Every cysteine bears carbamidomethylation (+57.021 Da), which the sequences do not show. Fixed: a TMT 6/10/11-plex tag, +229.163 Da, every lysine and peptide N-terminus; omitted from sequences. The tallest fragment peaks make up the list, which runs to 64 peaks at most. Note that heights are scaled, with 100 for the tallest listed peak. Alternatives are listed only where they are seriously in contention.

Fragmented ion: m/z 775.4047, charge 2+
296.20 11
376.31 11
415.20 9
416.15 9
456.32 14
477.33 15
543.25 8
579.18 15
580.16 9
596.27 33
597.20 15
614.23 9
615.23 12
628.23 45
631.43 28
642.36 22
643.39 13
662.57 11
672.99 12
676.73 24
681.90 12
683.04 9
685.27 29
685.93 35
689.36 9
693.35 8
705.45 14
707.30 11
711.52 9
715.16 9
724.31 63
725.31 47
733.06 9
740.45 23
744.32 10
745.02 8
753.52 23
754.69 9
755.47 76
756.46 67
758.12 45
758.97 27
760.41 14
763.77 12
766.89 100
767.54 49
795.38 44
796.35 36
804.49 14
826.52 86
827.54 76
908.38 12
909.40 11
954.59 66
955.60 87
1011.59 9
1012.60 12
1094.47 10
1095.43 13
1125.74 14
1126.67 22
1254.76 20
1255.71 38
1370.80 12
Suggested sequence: LLGEIAQGNENY - 0.99
Molecular formula: C65[13C]4H109N16[15N]O23; Monoisotopic mass: 1548.7987 Da; Bond coverage: 8 of 11; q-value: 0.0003; Measured neutral mass: 1548.795 Da; Peptide ends: one end was not made by the enzyme
Matched peaks:
m/z 296.20: y2
m/z 456.32: b2
m/z 579.18: y5-NH3
m/z 596.27: y5
m/z 597.20: y5+i
m/z 642.36: b4
m/z 707.30: y6-NH3
m/z 724.31: y6
m/z 755.47: b5
m/z 766.89: precursor-H2O^2
m/z 795.38: y7
m/z 826.52: b6
m/z 908.38: y8
m/z 954.59: b7
m/z 1011.59: b8
m/z 1094.47: y10
m/z 1125.74: b9
m/z 1254.76: b10

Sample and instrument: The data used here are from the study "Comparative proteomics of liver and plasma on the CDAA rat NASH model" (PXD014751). The sample was sourced from Rattus norvegicus. The digestion used trypsin. The measurements used Orbitrap Fusion Lumos as the mass spectrometer and CID for fragmentation. Fragment m/z values are accurate only to about 0.5.